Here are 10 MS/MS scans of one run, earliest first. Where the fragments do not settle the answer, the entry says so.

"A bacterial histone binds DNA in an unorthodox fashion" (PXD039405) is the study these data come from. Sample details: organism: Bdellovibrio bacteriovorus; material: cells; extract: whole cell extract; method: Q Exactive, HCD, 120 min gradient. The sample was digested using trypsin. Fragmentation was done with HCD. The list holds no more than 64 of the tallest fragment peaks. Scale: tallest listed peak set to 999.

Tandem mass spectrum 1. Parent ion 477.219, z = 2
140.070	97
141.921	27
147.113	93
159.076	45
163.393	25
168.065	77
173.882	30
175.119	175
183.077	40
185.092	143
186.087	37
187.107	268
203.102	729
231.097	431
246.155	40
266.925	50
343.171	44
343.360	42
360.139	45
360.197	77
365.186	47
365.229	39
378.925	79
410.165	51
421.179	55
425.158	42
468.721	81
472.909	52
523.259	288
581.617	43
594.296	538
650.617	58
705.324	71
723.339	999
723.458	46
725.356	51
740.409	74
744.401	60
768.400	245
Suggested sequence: TEEAYNAR, probability 0.99
What each peak is: [(175.119, "y1+"), (246.155, "y2+"), (360.197, "y3+"), (523.259, "y4+"), (594.296, "y5+"), (723.339, "y6+"), (231.097, "b2+"), (360.139, "b3+"), (343.171, "y3-NH3+"), (705.324, "y6-H2O+"), (203.102, "a2+"), (186.087, "internal NA")]

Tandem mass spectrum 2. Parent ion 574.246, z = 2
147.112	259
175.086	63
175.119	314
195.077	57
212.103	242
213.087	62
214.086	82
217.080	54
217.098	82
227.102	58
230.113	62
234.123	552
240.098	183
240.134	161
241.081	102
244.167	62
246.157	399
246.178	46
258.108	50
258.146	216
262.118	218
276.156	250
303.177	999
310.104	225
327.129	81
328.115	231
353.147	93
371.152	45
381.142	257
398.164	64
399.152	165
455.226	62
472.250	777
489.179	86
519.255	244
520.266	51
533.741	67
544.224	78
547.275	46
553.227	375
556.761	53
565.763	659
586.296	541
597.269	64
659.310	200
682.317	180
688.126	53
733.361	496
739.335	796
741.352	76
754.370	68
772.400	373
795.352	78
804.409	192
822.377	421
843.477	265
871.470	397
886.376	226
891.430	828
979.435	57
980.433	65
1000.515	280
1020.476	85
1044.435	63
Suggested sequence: NFM[Oxidation]GYTDQR, probability 0.99
What each peak is: [(175.119, "y1+"), (303.177, "y2+"), (519.255, "y4+"), (682.317, "y5+"), (739.335, "y6+"), (886.376, "y7+"), (262.118, "b2+"), (822.377, "y7-CH4SO+"), (234.123, "a2+")]

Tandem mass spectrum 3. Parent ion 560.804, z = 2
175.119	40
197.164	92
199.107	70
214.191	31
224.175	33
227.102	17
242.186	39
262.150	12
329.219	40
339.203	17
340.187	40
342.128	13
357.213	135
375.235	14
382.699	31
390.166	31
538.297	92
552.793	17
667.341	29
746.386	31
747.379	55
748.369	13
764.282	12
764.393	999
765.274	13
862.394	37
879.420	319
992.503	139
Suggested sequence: KIDPEYLSR, probability 0.99
What each peak is: [(175.119, "y1+"), (262.150, "y2+"), (375.235, "y3+"), (538.297, "y4+"), (667.341, "y5+"), (764.393, "y6+"), (382.699, "y6++"), (879.420, "y7+"), (992.503, "y8+"), (242.186, "b2+"), (357.213, "b3+"), (862.394, "y7-NH3+"), (224.175, "b2-H2O+"), (339.203, "b3-H2O+"), (340.187, "b3-NH3+"), (214.191, "a2+"), (329.219, "a3+"), (199.107, "internal PE-CO"), (227.102, "internal PE"), (342.128, "internal DPE"), (390.166, "internal PEY")]

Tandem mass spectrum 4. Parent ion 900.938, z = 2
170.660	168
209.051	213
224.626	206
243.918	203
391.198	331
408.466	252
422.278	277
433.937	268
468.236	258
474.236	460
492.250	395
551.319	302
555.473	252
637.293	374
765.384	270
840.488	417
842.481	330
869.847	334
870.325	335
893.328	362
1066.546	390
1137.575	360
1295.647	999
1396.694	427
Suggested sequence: LSGM[Oxidation]TGTADTEAVEFKK, probability 0.90
What each peak is: [(422.278, "y3+"), (551.319, "y4+"), (1066.546, "y9+"), (1137.575, "y10+"), (1295.647, "y12+"), (1396.694, "y13+")]

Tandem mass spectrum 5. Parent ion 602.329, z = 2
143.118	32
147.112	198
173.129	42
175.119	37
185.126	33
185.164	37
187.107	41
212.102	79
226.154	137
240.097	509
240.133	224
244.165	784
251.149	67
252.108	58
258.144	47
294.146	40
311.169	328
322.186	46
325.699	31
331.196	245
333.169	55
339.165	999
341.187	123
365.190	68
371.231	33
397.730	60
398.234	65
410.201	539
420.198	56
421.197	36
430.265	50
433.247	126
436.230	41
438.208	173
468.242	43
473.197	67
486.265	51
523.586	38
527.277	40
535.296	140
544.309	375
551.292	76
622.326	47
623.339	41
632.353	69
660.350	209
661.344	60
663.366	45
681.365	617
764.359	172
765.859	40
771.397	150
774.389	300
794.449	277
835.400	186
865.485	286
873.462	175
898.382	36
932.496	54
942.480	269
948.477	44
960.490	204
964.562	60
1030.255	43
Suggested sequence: [Gln->pyro-Glu]-QQVALHNVSPK, probability 0.50; alternatively [Gln->pyro-Glu]-QQVAIHNVSPK, probability 0.50
Leucine and isoleucine cannot be told apart here.
What each peak is (top candidate): [(147.112, "y1+"), (244.165, "y2+"), (331.196, "y3+"), (430.265, "y4+"), (544.309, "y5+"), (681.365, "y6+"), (341.187, "y6++"), (794.449, "y7+"), (397.730, "y7++"), (865.485, "y8+"), (433.247, "y8++"), (964.562, "y9+"), (240.097, "b2+"), (339.165, "b3+"), (410.201, "b4+"), (660.350, "b6+"), (774.389, "b7+"), (873.462, "b8+"), (960.490, "b9+"), (226.154, "y2-H2O+"), (527.277, "y5-NH3+"), (663.366, "y6-H2O+"), (942.480, "b9-H2O+"), (212.102, "a2+"), (311.169, "a3+"), (632.353, "a6+"), (932.496, "a9+"), (185.126, "internal AL"), (187.107, "internal VS"), (251.149, "internal LH"), (252.108, "internal HN"), (322.186, "internal ALH"), (365.190, "internal LHN"), (436.230, "internal ALHN"), (438.208, "internal HNVS")]

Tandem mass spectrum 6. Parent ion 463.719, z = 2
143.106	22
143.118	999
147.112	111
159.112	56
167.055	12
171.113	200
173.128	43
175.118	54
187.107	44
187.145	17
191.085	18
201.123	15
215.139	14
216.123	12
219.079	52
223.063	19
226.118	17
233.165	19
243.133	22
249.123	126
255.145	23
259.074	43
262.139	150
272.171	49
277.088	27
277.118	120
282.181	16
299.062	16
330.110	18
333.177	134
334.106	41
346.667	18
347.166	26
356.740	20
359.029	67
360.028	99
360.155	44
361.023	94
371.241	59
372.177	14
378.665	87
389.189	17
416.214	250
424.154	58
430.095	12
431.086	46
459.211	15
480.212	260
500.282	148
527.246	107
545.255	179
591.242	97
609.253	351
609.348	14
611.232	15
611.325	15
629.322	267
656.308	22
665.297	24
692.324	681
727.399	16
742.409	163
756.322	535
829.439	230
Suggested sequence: GLFEM[Oxidation]ADK, probability 0.99
What each peak is: [(147.112, "y1+"), (262.139, "y2+"), (333.177, "y3+"), (480.212, "y4+"), (609.253, "y5+"), (756.322, "y6+"), (378.665, "y6++"), (171.113, "b2+"), (665.297, "b6+"), (416.214, "y4-CH4SO+"), (545.255, "y5-CH4SO+"), (591.242, "y5-H2O+"), (692.324, "y6-CH4SO+"), (346.667, "y6-CH4SO++"), (143.118, "a2+"), (191.085, "internal M[Oxidation]A-CO"), (219.079, "internal M[Oxidation]A"), (249.123, "internal FE-CO"), (277.118, "internal FE"), (334.106, "internal M[Oxidation]AD"), (424.154, "internal FEM[Oxidation]")]

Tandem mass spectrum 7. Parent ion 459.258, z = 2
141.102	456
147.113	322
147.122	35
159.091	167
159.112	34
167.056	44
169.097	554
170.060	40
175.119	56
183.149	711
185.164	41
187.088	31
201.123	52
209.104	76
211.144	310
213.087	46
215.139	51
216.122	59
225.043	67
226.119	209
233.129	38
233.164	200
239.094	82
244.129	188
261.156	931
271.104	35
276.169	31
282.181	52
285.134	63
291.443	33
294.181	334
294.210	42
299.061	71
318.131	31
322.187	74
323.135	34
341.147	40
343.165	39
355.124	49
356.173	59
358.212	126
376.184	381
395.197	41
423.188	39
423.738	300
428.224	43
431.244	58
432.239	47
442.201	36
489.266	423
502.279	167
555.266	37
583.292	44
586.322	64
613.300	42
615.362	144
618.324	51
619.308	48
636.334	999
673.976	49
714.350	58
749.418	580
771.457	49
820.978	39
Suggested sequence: APIFLDNK, probability 0.99
What each peak is: [(147.113, "y1+"), (261.156, "y2+"), (376.184, "y3+"), (489.266, "y4+"), (636.334, "y5+"), (749.418, "y6+"), (423.738, "y7++"), (169.097, "b2+"), (282.181, "b3+"), (244.129, "y2-NH3+"), (618.324, "y5-H2O+"), (619.308, "y5-NH3+"), (141.102, "a2+"), (183.149, "internal PI-CO"), (211.144, "internal PI"), (358.212, "internal PIF"), (586.322, "internal PIFLD")]

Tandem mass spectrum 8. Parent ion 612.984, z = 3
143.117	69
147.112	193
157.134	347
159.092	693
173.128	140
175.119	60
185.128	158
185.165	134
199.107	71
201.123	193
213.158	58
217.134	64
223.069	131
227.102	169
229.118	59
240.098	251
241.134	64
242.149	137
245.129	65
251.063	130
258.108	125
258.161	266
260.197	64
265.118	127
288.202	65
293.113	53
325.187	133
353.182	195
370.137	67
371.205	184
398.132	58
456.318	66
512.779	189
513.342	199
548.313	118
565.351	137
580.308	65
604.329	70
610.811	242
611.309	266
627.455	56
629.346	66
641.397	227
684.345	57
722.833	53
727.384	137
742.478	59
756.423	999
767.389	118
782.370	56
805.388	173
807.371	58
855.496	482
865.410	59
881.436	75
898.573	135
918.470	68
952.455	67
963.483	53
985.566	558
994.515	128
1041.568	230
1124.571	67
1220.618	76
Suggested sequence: EQIVFPEINYDKVDK, probability 0.99
What each peak is: [(147.112, "y1+"), (604.329, "y5+"), (767.389, "y6+"), (881.436, "y7+"), (994.515, "y8+"), (1220.618, "y10+"), (610.811, "y10++"), (684.345, "y11++"), (258.108, "b2+"), (240.098, "b2-H2O+"), (353.182, "b3-H2O+"), (611.309, "y10++ iso1")]

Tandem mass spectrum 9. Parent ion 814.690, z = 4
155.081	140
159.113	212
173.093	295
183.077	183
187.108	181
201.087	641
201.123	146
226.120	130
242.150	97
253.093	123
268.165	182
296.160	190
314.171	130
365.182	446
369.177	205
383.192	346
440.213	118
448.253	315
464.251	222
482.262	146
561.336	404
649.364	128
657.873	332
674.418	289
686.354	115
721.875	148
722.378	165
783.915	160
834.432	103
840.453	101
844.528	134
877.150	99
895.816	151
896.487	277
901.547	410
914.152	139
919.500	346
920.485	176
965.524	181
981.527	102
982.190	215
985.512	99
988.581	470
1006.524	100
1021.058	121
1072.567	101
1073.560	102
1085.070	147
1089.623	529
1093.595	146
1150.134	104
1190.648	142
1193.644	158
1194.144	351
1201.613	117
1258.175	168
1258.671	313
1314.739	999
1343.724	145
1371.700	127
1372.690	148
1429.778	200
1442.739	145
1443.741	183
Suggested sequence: EAISVAGLESLQQHLLHDPQTSGGLLLSVSR, probability 0.99
What each peak is: [(448.253, "y4+"), (561.336, "y5+"), (674.418, "y6+"), (844.528, "y8+"), (901.547, "y9+"), (988.581, "y10+"), (1089.623, "y11+"), (1314.739, "y13+"), (657.873, "y13++"), (1429.778, "y14+"), (783.915, "y15++"), (840.453, "y16++"), (965.524, "y18++"), (1093.595, "y20++"), (1150.134, "y21++"), (1193.644, "y22++"), (1258.175, "y23++"), (895.816, "y25+++"), (919.500, "y26+++"), (981.527, "y28+++"), (201.087, "b2+"), (314.171, "b3+"), (649.364, "y13-NH3++"), (1021.058, "y19-NH3++"), (1085.070, "y20-NH3++"), (183.077, "b2-H2O+"), (296.160, "b3-H2O+"), (383.192, "b4-H2O+"), (482.262, "b5-H2O+"), (173.093, "a2+"), (159.113, "internal SV-CO"), (187.108, "internal SV"), (201.123, "internal IS"), (226.120, "internal PQ"), (242.150, "internal LQ"), (253.093, "internal HD"), (1194.144, "y22++ iso1"), (1258.671, "y23++ iso1")]

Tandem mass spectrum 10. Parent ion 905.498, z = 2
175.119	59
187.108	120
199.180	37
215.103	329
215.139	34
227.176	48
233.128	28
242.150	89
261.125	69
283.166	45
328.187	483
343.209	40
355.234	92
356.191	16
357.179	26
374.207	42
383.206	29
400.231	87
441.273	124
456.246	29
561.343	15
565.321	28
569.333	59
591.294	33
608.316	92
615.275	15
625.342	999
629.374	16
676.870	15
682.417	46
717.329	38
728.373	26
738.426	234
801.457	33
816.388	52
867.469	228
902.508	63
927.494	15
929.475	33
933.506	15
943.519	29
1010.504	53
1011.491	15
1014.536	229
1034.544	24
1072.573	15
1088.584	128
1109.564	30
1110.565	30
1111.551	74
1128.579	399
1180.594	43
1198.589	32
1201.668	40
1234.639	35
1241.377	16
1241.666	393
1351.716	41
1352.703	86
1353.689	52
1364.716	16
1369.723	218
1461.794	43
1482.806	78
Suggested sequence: DVLLQLNFEIPQGPAR, probability 0.99
What each peak is: [(175.119, "y1+"), (343.209, "y3+"), (400.231, "y4+"), (625.342, "y6+"), (738.426, "y7+"), (867.469, "y8+"), (1014.536, "y9+"), (1128.579, "y10+"), (1241.666, "y11+"), (1369.723, "y12+"), (1482.806, "y13+"), (215.103, "b2+"), (328.187, "b3+"), (441.273, "b4+"), (569.333, "b5+"), (682.417, "b6+"), (943.519, "b8+"), (1072.573, "b9+"), (383.206, "y4-NH3+"), (608.316, "y6-NH3+"), (1110.565, "y10-H2O+"), (1111.551, "y10-NH3+"), (1351.716, "y12-H2O+"), (1352.703, "y12-NH3+"), (187.108, "a2+"), (199.180, "internal LL-CO"), (227.176, "internal LL"), (242.150, "internal LQ"), (355.234, "internal LLQ"), (356.191, "internal QLN")]